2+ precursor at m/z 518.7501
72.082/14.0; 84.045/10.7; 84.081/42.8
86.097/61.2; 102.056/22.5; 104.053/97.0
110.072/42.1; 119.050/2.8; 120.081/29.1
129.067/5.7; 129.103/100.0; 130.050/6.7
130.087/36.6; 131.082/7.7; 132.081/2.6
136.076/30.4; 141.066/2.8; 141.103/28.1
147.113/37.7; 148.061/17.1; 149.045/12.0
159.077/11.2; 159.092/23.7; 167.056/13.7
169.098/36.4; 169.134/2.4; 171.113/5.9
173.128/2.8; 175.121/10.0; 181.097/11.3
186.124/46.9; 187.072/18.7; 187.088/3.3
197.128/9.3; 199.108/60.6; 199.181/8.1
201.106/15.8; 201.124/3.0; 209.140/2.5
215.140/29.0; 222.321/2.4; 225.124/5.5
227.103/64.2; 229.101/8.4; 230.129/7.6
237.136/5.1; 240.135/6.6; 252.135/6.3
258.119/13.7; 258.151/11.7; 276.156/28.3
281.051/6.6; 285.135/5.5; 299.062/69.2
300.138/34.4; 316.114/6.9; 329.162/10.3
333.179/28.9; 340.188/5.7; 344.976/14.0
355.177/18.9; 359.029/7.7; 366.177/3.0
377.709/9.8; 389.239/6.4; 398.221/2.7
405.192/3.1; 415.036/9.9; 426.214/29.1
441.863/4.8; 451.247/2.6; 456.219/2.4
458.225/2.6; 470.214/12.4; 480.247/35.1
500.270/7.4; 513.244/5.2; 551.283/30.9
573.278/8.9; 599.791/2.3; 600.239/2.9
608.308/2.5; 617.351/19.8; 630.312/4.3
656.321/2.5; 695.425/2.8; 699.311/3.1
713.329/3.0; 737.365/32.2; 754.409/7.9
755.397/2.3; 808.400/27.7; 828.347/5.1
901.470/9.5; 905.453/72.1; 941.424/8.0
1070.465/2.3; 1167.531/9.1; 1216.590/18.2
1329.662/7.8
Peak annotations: 84.045 (immonium E-H2O), 84.081 (immonium K-NH3), 102.056 (immonium E), 104.053 (immonium M), 120.081 (immonium F), 130.050 (y1-H2O), 148.061 (y1), 159.092 (immonium W), 201.106 (a2), 229.101 (b2), 276.156 (y2), 300.138 (b3), 329.162 (int AWA), 333.179 (y3), 355.177 (int PAW), 405.192 (int WAF), 426.214 (int PAWA), 480.247 (y4), 551.283 (y5), 737.365 (y6), 808.400 (y7), 905.453 (y8)
Leading candidate: MPAWAFGKE
Certainty: 0.99
Next best: nothing close
Formula: C49H69N11O12S; Calculated monoisotopic mass: 1035.4848 Da; Mass error: +0.8 ppm; Intensity explained: 36%; Bonds covered: 8 of 8; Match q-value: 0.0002; Residues whose order the peaks leave open: none

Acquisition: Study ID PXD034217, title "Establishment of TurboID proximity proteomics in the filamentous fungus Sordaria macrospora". Source species: Sordaria macrospora. Recorded for this sample: material: mycelium; medium: Sordaria Westergaard's medium with 50 nM biotin and 40 mg/L arginine; time: 4 days growth; treatment: biotin boost 10 µM, 30 min; extract: biotin affinity purification (Strep-Tactin). The protease here was trypsin. MS used: Q Exactive HF. Peaks come from MaxQuant's processed lists, in which most multiply charged fragments are given as 1+.